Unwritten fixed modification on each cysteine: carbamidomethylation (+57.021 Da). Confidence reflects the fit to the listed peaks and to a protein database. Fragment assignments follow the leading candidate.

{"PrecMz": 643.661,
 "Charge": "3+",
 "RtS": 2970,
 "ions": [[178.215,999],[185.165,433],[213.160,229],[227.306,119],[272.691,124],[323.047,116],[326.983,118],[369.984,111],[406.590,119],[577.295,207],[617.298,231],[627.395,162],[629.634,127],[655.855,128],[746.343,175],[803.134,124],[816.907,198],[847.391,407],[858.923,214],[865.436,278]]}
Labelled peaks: 847.391 y8 | 858.923 y16^2 | 213.160 b2 +VL | 185.165 a2
Plausible peptides: {"VLNDSLTPEIEADRSGGR": 0.60, "other": 0.40}
Measured neutral mass: 1927.961 Da

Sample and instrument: The sample is from Homo sapiens. Sample conditions: strain: HEK293T; material: cells; genotype: mysterin RING finger and ATPase mutant (H4014N/K2426A/K2775A) overexpression; extract: K-ε-GG ubiquitin remnant peptide enrichment. Cleaved with trypsin. Spectra were recorded on Orbitrap Fusion Lumos using HCD fragmentation.